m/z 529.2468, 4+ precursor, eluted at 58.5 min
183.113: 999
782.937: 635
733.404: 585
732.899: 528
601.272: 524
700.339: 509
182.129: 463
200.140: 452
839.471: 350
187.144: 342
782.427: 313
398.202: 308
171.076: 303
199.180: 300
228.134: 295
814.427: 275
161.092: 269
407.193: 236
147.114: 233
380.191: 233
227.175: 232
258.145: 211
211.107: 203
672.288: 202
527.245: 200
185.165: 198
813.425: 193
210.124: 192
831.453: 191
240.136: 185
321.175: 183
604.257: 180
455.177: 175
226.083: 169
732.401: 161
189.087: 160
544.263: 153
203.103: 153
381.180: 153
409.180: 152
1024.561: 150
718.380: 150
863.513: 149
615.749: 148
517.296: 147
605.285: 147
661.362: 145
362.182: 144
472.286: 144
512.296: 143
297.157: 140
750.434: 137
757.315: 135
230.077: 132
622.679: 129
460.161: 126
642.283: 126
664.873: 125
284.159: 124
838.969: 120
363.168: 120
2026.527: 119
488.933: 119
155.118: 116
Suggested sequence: EKEVDGLLTSDPMGSPVSSK + a calcium ion in place of two protons (+37.947 Da) (site open)
Confidence: 40%
Measured neutral mass: 2112.958 Da
Interpreted peaks: y1 147.11; y3²⁺ 161.09; b2-H2O 240.14; b2 258.15; y3 321.18; y5 517.30; b5 601.27; b11-H2O²⁺ 604.26; y12²⁺ 615.75; y7 661.36; y13²⁺ 672.29

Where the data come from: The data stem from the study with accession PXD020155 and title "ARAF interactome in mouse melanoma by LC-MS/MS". The sample was obtained from Mus musculus. The protease here was trypsin. Spectra were acquired by HCD fragmentation; the instrument was Q Exactive HF-X.